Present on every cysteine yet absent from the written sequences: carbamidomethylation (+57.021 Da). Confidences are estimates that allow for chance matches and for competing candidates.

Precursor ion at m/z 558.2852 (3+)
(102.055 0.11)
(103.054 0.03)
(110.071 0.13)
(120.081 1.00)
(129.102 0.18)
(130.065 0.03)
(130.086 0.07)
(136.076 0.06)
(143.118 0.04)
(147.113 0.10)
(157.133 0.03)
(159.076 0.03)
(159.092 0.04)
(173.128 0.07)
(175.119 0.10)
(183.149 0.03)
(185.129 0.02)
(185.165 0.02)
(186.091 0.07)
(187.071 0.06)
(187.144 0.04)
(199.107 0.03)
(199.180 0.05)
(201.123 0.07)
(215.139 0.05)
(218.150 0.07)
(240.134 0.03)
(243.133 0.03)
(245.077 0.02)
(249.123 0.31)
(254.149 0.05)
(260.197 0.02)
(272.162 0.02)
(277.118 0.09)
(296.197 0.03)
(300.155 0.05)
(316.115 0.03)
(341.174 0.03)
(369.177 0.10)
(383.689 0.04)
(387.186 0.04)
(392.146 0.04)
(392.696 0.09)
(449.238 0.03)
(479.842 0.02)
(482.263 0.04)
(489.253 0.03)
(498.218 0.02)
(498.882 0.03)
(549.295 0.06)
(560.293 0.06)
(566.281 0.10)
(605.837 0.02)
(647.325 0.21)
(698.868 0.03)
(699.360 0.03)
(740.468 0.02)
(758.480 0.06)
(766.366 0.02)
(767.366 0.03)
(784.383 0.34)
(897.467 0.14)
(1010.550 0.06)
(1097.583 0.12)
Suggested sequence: FEDALSLIHSAWQR
Conf.: 0.99
Mass error: -1.9 ppm | Share of listed intensity explained: 71% | Backbone bonds with an ion: 11 of 13 | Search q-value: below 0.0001 | Protein: Pleckstrin homology domain-containing family M member 2 (PLEKHM2, Q8IWE5) | Position in protein: 991-1004 | Observed mass: 1671.834 Da | Order not fixed by the main ion series: F1-E2, W12-Q13
Explained peaks:
* 102.055 = immonium E
* 110.071 = immonium H
* 120.081 = immonium F
* 157.133 = internal AL-CO
* 159.076 = internal SA
* 159.092 = immonium W
* 173.128 = internal LS-CO
* 175.119 = y1
* 185.129 = internal AL
* 187.071 = internal DA
* 201.123 = internal LS
* 245.077 = internal ED
* 249.123 = a2
* 254.149 = internal ALS-H2O
* 272.162 = internal ALS
* 277.118 = b2
* 300.155 = internal DAL
* 316.115 = internal EDA
* 383.689 = y6-H2O 2+
* 387.186 = internal DALS
* 392.146 = b3
* 392.696 = y6 2+
* 449.238 = y7 2+
* 489.253 = y3
* 549.295 = y9 2+
* 560.293 = y4
* 605.837 = y10 2+
* 647.325 = y5
* 698.868 = y12 2+
* 766.366 = y6-H2O
* 784.383 = y6
* 897.467 = y7
* 1010.550 = y8
* 1097.583 = y9

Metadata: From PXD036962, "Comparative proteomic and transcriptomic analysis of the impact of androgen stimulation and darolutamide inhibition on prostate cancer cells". The material is from Homo sapiens. Recorded for this sample: strain: VCaP; material: prostate cancer cell line. The digestion used trypsin. Acquisition details: instrument Q Exactive Plus, fragmentation HCD.